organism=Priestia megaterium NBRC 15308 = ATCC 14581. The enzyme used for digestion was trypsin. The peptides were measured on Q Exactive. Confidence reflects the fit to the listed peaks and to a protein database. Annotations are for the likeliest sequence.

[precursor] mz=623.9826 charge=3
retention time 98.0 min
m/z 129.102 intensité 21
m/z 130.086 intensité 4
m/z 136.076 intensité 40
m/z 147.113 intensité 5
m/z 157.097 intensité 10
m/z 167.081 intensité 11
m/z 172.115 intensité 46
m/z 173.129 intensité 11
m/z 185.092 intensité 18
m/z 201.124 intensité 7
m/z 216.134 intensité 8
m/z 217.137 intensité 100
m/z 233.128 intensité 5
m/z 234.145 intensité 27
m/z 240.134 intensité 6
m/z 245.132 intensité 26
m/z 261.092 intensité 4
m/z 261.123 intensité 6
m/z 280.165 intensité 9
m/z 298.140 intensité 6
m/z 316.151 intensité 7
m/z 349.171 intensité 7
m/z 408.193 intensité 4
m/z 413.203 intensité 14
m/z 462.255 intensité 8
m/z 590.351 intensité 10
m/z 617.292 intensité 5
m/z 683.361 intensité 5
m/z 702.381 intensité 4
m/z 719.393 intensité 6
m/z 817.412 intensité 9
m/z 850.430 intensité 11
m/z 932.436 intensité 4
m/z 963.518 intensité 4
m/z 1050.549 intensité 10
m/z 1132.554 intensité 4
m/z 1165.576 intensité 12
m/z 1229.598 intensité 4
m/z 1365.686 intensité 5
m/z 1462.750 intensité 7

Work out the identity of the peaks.
147.113: y1 +K
234.145: y2 +S
349.171: y3 +D
462.255: y4 +L
590.351: y5 +K
719.393: y6 +E
850.430: y7 +M
963.518: y8 +L
1050.549: y9 +S
1165.576: y10 +D
1365.686: y12 +SI
1462.750: y13 +P
245.132: b2 +ML
408.193: b3 +Y
129.102: y1-18
130.086: y1-17
216.134: y2-18
217.137: a2
157.097: internal PS-28
167.081: internal PS-18
173.129: internal SI-28
185.092: internal PS
201.124: internal SI
233.128: internal YP-28
261.092: internal ME
261.123: internal YP
298.140: internal SID-18
316.151: internal SID
413.203: internal PSID
136.076: imm Y

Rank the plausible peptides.
MLYPSIDSLMEKLDSK
Confidence in the match: confident, 99%